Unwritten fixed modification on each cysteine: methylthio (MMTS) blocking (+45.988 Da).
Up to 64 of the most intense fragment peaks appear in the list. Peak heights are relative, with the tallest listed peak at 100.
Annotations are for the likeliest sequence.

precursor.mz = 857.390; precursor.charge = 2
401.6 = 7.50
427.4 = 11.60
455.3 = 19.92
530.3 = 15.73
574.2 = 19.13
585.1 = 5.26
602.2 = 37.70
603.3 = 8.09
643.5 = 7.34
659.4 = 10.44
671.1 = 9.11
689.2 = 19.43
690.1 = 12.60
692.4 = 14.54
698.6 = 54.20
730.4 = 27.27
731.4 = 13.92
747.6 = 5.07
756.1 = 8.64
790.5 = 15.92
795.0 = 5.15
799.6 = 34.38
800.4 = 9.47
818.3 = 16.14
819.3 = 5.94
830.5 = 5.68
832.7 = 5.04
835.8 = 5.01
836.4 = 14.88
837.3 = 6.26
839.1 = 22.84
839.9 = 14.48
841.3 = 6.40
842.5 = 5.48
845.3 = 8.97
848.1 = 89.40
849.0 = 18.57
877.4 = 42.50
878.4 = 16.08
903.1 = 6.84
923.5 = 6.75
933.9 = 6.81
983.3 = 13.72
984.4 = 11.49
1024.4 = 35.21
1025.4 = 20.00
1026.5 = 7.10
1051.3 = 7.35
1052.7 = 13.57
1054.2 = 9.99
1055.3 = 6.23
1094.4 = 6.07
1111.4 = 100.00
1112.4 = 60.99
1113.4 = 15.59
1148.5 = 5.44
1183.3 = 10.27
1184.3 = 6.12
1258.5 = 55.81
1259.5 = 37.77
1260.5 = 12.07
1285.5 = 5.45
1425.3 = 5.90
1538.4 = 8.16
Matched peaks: 530.3 is y4; 659.4 is y5 +E; 730.4 is y6 +A; 877.4 is y7 +F; 1024.4 is y8 +F; 1111.4 is y9 +S; 1258.5 is y10 +F; 698.6 is y11++ +H; 756.1 is y12++ +D; 799.6 is y13++ +S; 455.3 is b4; 602.2 is b5 +F; 689.2 is b6 +S; 836.4 is b7 +F; 983.3 is b8 +F; 1054.2 is b9 +A; 1183.3 is b10 +E; 1425.3 is b12 +EL; 1538.4 is b13 +I; 790.5 is y13-H2O++; 585.1 is b5-NH3; 671.1 is b6-H2O; 818.3 is b7-H2O; 574.2 is a5; 848.1 is precursor-H2O++; 603.3 is b5 iso1; 731.4 is y6 iso1; 819.3 is b7-H2O iso1; 837.3 is b7 iso1; 878.4 is y7 iso1; 1025.4 is y8 iso1; 1055.3 is b9 iso1; 1112.4 is y9 iso1; 1184.3 is b10 iso1; 1259.5 is y10 iso1
Putative peptide: DSDHFSFFAEELIR at M+1, 0.85
Explained intensity: 76% | Backbone bonds with an ion: 12 of 13 | Residues whose order the peaks leave open: E11-L12

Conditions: The sample analysed here came from Bemisia tabaci. Conditions of this sample: material: whole adult insects; medium: cotton seedlings. Digest: trypsin. Acquisition instrument: LTQ Orbitrap Velos. Fragment m/z values are accurate only to about 0.5.